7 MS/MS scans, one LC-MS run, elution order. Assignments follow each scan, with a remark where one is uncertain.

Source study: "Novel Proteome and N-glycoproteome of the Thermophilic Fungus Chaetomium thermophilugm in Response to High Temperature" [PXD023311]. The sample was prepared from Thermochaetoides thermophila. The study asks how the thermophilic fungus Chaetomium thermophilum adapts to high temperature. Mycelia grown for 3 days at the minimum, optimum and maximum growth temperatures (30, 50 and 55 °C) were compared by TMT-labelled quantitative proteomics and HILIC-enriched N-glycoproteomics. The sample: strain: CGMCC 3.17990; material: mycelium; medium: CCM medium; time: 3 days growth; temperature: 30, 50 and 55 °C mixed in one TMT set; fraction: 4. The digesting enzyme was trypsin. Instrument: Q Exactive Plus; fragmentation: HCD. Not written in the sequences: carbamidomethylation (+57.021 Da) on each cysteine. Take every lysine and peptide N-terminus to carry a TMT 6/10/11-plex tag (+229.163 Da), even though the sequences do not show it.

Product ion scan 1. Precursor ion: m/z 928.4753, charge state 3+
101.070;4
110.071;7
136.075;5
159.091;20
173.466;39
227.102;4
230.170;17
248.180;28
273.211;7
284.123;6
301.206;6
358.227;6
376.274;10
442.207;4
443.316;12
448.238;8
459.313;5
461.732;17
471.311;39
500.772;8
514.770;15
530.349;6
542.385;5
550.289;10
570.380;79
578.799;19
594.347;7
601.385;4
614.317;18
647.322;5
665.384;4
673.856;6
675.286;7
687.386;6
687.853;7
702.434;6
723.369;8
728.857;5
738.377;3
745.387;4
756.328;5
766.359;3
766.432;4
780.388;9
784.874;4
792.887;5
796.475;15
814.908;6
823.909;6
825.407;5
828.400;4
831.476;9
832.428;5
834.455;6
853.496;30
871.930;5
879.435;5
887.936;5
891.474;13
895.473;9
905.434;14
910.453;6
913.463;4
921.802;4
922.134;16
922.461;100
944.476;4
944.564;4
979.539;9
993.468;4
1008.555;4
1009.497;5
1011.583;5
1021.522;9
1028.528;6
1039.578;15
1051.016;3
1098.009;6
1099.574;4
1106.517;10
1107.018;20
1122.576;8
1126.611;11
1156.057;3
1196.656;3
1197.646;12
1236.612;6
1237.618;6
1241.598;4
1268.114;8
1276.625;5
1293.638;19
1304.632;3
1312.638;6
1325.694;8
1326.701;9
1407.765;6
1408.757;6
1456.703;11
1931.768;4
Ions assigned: y1 at 376.274, y3 at 594.347, y4 at 665.384, y5 at 766.432, y6 at 895.473, y6++ at 448.238, y7 at 1008.555, b4 at 687.386, b5 at 834.455, b6 at 891.474, b7 at 1028.528, b7++ at 514.770, b8 at 1099.574, b8++ at 550.289, b9++ at 578.799, b10++ at 614.317, b11++ at 687.853, b12++ at 723.369, b13++ at 780.388, b14++ at 823.909, b15++ at 887.936, b16++ at 944.476, y2-CH4SO at 459.313, y3-CH4SO at 530.349, y4-CH4SO at 601.385, y5-CH4SO at 702.434, y6-CH4SO at 831.476, y7-CH4SO at 944.564, b14-H2O++ at 814.908, b18-NH3++ at 1051.016, parent-H2O+++ at 922.134, parent-NH3+++ at 922.461, imm. Q at 101.070, imm. H at 110.071, tag ion at 230.170
Candidate: TEVQFGHAGAFANSQLETAAM[Oxidation]K isolated at M+1
Match probability: 0.98
PTMs: oxidation on M21; Chemical formula: C116[13C]8H194N30[15N]2O38S; Organism: Chaetomium thermophilum; Order not fixed by the main ion series: T1-Q4, A20-M21

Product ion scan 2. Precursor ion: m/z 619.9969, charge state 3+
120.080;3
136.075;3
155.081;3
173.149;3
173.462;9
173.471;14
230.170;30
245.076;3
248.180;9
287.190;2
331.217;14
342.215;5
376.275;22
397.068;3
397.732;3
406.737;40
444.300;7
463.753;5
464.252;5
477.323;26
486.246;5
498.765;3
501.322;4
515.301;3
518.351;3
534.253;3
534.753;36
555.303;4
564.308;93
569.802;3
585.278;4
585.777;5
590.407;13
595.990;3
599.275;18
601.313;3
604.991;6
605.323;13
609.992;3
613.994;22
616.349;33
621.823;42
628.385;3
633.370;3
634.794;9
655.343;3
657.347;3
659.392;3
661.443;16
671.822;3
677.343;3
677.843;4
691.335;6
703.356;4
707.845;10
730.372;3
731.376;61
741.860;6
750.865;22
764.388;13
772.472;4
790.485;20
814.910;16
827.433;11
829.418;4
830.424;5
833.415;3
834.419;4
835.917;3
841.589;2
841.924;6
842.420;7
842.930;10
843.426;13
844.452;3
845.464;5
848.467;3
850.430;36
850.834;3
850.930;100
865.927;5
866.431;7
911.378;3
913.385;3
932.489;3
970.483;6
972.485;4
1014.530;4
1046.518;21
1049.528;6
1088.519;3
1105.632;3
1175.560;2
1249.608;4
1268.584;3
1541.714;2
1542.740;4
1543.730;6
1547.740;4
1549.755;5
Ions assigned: nothing assigned
Candidate: no peptide assigned

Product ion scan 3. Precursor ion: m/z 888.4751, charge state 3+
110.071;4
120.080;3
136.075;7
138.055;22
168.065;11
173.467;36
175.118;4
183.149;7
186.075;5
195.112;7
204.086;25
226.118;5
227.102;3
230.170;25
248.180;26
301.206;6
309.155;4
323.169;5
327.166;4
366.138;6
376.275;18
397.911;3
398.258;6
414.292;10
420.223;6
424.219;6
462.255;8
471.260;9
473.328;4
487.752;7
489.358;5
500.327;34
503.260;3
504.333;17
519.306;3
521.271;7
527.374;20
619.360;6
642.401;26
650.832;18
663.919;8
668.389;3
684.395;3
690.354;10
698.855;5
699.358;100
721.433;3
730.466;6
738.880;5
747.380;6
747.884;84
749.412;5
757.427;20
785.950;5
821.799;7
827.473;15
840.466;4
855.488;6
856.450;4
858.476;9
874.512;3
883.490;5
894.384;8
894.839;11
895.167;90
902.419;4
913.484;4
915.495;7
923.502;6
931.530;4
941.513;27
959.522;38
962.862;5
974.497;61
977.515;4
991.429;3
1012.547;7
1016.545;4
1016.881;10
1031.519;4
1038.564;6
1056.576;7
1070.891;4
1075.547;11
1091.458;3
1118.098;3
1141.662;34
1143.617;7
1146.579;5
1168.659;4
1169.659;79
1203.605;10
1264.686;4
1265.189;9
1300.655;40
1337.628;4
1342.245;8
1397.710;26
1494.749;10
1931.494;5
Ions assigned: y1 at 376.275, y2 at 504.333, y3 at 619.360, y6 at 974.497, y6++ at 487.752, y7 at 1075.547, y8 at 1146.579, y9 at 1203.605, y10 at 1300.655, y10++ at 650.832, y11 at 1397.710, y11++ at 699.358, y12 at 1494.749, y12++ at 747.884, b1 at 301.206, b2 at 414.292, b3 at 527.374, b4 at 642.401, b5 at 757.427, b6 at 858.476, b7 at 959.522, b8 at 1056.576, b9 at 1169.659, y11-H2O++ at 690.354, y12-H2O++ at 738.880, b6-H2O at 840.466, b7-H2O at 941.513, b8-H2O at 1038.564, a7 at 931.530, a9 at 1141.662, int(PP) at 195.112, int(PGA) at 226.118, int(PE) at 227.102, int(PPGA) at 323.169, int(PGAT) at 327.166, int(PPPGA) at 420.223, int(PPGAT) at 424.219, int(PPPGAT) at 521.271, tag ion at 230.170
Candidate: AILN[Deamidated]DTTPLPPPGATPEEDQK
Match probability: 0.99
PTMs: deamidation on N4; Chemical formula: C112[13C]8H193N25[15N]2O40; Organism: Chaetomium thermophilum; Order not fixed by the main ion series: P16-E18

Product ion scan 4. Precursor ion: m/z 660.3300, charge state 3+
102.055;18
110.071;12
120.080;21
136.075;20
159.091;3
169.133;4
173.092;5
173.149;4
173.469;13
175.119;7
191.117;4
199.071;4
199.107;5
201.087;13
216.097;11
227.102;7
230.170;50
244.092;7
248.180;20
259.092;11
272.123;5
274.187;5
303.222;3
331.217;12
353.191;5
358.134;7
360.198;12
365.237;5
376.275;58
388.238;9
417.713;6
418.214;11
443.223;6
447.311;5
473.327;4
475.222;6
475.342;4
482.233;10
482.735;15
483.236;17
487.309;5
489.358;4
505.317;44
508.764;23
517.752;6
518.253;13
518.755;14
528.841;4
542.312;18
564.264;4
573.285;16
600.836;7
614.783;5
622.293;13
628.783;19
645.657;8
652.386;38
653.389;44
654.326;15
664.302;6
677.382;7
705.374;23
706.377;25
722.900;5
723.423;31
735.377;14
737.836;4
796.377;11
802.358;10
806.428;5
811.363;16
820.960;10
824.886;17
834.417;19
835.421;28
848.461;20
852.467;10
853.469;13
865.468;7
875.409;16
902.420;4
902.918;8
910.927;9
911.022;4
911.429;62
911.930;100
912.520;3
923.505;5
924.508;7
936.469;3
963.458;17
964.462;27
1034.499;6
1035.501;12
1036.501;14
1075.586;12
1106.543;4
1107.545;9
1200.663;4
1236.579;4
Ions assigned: nothing assigned
Candidate: no confident match

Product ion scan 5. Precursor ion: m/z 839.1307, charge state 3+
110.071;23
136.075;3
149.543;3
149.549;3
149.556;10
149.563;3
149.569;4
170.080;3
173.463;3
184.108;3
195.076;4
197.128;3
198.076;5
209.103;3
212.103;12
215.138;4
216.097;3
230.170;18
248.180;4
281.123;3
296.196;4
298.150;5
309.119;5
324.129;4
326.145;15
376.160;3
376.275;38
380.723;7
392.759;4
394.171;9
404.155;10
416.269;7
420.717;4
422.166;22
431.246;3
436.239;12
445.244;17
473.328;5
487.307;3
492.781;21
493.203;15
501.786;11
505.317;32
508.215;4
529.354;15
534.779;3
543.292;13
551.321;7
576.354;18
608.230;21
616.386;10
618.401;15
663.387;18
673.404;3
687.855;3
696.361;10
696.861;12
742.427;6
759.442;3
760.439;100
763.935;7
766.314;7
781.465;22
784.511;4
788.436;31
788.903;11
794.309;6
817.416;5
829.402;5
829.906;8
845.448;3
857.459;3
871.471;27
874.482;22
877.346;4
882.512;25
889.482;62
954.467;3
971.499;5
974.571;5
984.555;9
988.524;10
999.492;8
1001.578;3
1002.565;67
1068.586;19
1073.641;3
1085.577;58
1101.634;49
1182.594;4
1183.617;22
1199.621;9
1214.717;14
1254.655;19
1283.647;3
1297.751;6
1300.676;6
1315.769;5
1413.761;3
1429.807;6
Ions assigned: y1 at 376.275, y2 at 505.317, y3 at 576.354, y4 at 663.387, y5 at 760.439, y5++ at 380.723, y6 at 874.482, y7 at 988.524, y8 at 1085.577, y8++ at 543.292, y9 at 1199.621, y10 at 1300.676, y11 at 1413.761, b2 at 416.269, b3 at 529.354, b4 at 616.386, b5 at 673.404, b6 at 788.436, b7 at 889.482, b8 at 1002.565, b9 at 1101.634, b10 at 1214.717, b11 at 1315.769, b12 at 1429.807, y2-H2O at 487.307, y5-H2O at 742.427, y6-NH3 at 857.459, y7-NH3 at 971.499, y8-NH3++ at 534.779, y9-NH3 at 1182.594, y10-NH3 at 1283.647, b7-H2O at 871.471, b8-H2O at 984.555, b11-H2O at 1297.751, a8 at 974.571, a9 at 1073.641, int(NP-CO) at 184.108, int(TL-H2O) at 197.128, int(NP) at 212.103, int(TL) at 215.138, int(TN) at 216.097, int(NPN) at 326.145, tag ion at 230.170
Candidate: SVLSGDTLVLTNPNNPSAEK isolated at M+1
Match probability: 0.99
PTMs: only the fixed ones; Chemical formula: C103[13C]8H186N26[15N]2O37; Organism: Chaetomium thermophilum; Order not fixed by the main ion series: S1-V2

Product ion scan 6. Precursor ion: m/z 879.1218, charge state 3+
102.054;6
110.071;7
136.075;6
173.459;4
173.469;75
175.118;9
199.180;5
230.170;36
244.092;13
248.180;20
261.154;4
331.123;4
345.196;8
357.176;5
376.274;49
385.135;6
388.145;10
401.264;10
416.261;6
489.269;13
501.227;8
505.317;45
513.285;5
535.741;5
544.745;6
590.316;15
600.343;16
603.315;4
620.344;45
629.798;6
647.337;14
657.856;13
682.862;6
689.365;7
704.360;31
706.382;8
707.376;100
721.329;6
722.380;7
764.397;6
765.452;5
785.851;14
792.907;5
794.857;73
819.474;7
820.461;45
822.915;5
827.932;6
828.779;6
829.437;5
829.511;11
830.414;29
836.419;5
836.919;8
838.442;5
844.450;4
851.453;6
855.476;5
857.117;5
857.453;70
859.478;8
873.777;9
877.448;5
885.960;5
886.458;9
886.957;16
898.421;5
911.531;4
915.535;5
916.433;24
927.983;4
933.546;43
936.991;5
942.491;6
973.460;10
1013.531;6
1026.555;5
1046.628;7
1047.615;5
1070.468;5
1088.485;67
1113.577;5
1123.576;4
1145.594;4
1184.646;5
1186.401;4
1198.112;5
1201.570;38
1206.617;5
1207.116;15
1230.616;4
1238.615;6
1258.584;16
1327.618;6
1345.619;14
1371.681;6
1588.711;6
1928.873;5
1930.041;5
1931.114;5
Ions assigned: y1 at 376.274, y2 at 505.317, y3 at 620.344, y4 at 707.376, y5 at 820.461, y6 at 933.546, y7 at 1046.628, b2 at 489.269, b3 at 590.316, b4 at 647.337, b5 at 704.360, b7 at 916.433, b8 at 973.460, b9 at 1088.485, b10 at 1201.570, b11 at 1258.584, b12 at 1345.619, b14 at 1588.711, y3-NH3 at 603.315, y4-H2O at 689.365, y6-H2O at 915.535, b7-H2O at 898.421, b9-H2O at 1070.468, b12-H2O at 1327.618, int(NE) at 244.092, int(SNE) at 331.123, int(NEI) at 357.176, int(PDGD) at 385.135, int(GSNE) at 388.145, imm. E at 102.054, tag ion at 230.170
Candidate: MQTGGPDGDLGSNEILLSN[Deamidated]EK isolated at M+1
Match probability: 0.90
PTMs: deamidation on N19; Chemical formula: C105[13C]8H186N26[15N]2O41S; Organism: Chaetomium thermophilum; Order not fixed by the main ion series: M1-Q2, P6-D7, N13-E14

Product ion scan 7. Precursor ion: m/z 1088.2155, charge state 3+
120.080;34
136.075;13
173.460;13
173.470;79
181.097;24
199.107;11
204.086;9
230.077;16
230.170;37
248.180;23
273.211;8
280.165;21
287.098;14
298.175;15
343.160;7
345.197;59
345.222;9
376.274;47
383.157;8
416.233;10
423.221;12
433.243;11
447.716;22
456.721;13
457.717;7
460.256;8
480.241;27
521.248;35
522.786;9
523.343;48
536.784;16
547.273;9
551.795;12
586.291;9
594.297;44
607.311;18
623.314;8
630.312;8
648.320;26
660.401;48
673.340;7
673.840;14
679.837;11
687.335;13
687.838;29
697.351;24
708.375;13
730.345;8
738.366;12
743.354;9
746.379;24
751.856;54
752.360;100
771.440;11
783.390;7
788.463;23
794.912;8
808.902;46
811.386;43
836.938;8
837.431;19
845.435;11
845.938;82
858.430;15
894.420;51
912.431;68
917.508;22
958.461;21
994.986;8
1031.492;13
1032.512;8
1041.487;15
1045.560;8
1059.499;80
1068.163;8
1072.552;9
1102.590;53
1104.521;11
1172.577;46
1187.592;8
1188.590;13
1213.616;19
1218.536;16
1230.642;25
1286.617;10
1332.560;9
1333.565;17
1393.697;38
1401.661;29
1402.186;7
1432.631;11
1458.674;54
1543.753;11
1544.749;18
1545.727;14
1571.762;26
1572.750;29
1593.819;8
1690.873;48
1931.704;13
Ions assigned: y1 at 376.274, y2 at 523.343, y3 at 660.401, y4 at 788.463, y5 at 917.508, y6 at 1045.560, y7 at 1102.590, y7++ at 551.795, y8 at 1230.642, y9 at 1393.697, y9++ at 697.351, y11 at 1593.819, y12 at 1690.873, y12++ at 845.938, b1 at 345.197, b2 at 416.233, b3 at 547.273, b4 at 648.320, b5 at 811.386, b6 at 912.431, b7 at 1059.499, b8 at 1172.577, b9 at 1286.617, b10 at 1401.661, b11 at 1458.674, b12 at 1571.762, y4-NH3 at 771.440, y8-NH3 at 1213.616, y8-NH3++ at 607.311, y12-H2O++ at 836.938, y12-NH3++ at 837.431, b4-H2O at 630.312, b6-H2O at 894.420, b7-H2O at 1041.487, a5 at 783.390, a12 at 1543.753, int(PT-H2O) at 181.097, int(PT) at 199.107, int(ND) at 230.077, int(PTV-H2O) at 280.165, int(NDG) at 287.098, int(PTV) at 298.175, int(LND) at 343.160, imm. F at 120.080, imm. Y at 136.075, tag ion at 230.170, a12 isotope at 1544.749
Candidate: N[Deamidated]AMTYTFLNDGIPTVYQGQEQHFK isolated at M+1
Match probability: 0.90
PTMs: deamidation on N1; Chemical formula: C142[13C]8H223N33[15N]2O44S; Organism: Chaetomium thermophilum; Order not fixed by the main ion series: T14-V15